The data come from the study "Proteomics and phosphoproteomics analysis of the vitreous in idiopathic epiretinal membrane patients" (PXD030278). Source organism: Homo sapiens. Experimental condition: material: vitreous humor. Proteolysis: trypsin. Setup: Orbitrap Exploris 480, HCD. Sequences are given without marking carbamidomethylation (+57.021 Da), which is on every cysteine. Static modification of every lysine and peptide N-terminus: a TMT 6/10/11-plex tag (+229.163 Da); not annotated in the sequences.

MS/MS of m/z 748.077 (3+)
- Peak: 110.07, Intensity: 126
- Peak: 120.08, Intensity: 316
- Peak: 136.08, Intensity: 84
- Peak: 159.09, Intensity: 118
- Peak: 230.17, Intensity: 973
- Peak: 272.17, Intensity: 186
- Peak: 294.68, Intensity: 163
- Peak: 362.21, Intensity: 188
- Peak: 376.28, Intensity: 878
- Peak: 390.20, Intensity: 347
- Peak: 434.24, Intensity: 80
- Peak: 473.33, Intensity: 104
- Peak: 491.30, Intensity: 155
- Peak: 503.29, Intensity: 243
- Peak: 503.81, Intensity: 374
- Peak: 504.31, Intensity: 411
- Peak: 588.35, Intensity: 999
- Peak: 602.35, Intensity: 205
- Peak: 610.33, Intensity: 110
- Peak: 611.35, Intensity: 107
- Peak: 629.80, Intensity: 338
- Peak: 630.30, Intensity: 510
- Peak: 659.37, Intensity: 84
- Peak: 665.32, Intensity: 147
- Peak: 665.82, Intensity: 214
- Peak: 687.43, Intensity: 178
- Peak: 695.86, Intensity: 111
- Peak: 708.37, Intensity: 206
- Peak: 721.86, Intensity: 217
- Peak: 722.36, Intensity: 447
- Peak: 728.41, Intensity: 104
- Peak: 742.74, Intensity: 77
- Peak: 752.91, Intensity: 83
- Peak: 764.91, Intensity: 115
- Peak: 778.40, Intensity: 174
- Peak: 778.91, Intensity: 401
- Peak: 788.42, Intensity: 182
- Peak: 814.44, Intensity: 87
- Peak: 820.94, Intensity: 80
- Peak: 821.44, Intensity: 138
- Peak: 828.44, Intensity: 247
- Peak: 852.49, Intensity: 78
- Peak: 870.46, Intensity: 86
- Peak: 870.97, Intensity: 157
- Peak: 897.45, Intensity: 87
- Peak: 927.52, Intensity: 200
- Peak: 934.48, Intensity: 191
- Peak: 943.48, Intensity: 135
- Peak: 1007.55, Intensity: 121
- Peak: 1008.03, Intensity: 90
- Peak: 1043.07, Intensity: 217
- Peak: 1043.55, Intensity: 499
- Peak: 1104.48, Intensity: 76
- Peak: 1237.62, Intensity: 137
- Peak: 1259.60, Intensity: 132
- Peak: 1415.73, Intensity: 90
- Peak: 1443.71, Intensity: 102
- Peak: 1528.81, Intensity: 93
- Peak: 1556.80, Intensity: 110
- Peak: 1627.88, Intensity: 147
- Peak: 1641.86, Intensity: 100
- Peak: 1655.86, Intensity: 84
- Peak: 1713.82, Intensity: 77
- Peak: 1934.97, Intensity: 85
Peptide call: CLVGEFVSDALLVPDK and a sodium ion in place of a proton (+21.982 Da), position not fixed by the fragments (prob. 90%)
From protein: Amyloid-beta precursor protein (APP, P05067)
Identified fragments: F immonium 120.08 | tag ion 230.17 | y3 2+ 294.68 | a1 362.21 | y1 376.28 | b1 390.20 | y2 491.30 | b2 503.29 | y3 588.35 | b3 602.35 | b4 659.37 | y4 687.43 | b5 788.42 | y13 2+ 820.94 | y13 2+ 13C 821.44 | y14 2+ 870.46 | y14 2+ 13C 870.97